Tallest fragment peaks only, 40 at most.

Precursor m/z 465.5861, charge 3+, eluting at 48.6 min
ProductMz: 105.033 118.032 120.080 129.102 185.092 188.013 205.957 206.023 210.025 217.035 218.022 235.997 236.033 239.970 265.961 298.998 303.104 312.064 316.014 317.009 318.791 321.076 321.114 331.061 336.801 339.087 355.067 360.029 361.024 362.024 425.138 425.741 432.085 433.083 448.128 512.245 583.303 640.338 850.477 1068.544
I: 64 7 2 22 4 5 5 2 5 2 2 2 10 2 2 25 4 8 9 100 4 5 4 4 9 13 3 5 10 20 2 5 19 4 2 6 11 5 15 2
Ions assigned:
425.74: y7++
512.25: y4
583.30: y10++
640.34: y5
850.48: y7
1068.54: y9
Top hit: KTPSMPLKSSYR - 90%
Chemical formula: C61H103N17O18S
Share of listed intensity explained: 10%
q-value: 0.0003
Taxon: Trypanosoma cruzi
Observed mass: 1393.736 Da
Residues whose order the peaks leave open: K1-T2, S4-M5, P6-L7, S9-R12

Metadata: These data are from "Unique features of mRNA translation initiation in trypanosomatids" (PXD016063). Species listed for the study: Leishmania tarentolae and Trypanosoma cruzi strain CL Brener. Proteins precipitated with ammonium acetate in methanol, trypsin digested, analysed by nanoLC-MS/MS on a Q Exactive Plus with EASY-nLC 1000. Proteolytic enzyme: trypsin.